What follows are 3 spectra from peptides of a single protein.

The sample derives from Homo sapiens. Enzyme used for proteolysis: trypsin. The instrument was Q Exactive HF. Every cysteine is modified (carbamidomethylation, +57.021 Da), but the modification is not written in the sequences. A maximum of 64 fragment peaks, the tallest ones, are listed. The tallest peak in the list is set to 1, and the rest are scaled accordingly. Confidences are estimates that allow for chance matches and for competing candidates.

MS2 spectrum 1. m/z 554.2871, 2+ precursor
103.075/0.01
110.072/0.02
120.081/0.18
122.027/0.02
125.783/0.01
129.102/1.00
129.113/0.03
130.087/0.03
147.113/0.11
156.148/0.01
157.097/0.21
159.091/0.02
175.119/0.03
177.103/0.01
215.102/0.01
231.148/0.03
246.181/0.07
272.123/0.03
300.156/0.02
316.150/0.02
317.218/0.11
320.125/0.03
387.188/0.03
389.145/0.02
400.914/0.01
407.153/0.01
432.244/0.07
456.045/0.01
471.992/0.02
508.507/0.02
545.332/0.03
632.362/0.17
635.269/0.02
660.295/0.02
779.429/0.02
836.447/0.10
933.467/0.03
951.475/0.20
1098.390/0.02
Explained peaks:
y1	147.113
y2	246.181
y3	317.218
y4	432.244
y5	545.332
y6	632.362
y7	779.429
y8	836.447
y9	951.475
b2	157.097
b3	272.123
y1-NH3	130.087
y9-H2O	933.467
a2	129.102
internal VD	215.102
internal LDA	300.156
internal SLD	316.150
internal DGF	320.125
internal SLDA	387.188
internal DGFS	407.153
immonium F	120.081
Putative IDs:
* GVDGFSLDAVK, 0.99

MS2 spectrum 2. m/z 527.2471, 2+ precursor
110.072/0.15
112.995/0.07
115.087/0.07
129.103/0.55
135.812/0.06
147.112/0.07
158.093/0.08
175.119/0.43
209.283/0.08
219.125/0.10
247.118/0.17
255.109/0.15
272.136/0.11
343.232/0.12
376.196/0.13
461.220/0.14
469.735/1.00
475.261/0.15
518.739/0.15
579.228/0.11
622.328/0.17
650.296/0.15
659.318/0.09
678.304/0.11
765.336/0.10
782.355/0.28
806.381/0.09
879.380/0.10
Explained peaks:
y1	175.119
y3	376.196
y4	475.261
y5	622.328
y6	782.355
y7++	469.735
b2	272.136
b4	579.228
b5	678.304
b6	765.336
b7	879.380
y1-NH3	158.093
y7-NH3++	461.220
b2-NH3	255.109
p-NH3++	518.739
Putative IDs:
* DRCFVSNR, 0.99

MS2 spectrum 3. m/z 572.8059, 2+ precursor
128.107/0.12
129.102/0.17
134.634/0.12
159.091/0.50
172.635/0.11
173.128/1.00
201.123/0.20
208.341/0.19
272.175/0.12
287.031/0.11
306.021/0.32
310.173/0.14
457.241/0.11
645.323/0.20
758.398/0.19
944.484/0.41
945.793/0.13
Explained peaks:
y2	310.173
y3	457.241
y5	645.323
y6	758.398
y7	944.484
b2	201.123
y1-H2O	129.102
a2	173.128
immonium W	159.091
Putative IDs:
* TVWITSFYK, 0.99

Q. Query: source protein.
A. Amino acid transporter heavy chain SLC3A1 (SLC3A1, Q07837).

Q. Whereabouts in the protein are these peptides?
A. TVWITSFYK (159-167), GVDGFSLDAVK (307-317), DRCFVSNR (664-671).

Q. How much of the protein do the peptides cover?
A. Residue count: 28 covered of 685 total (4%).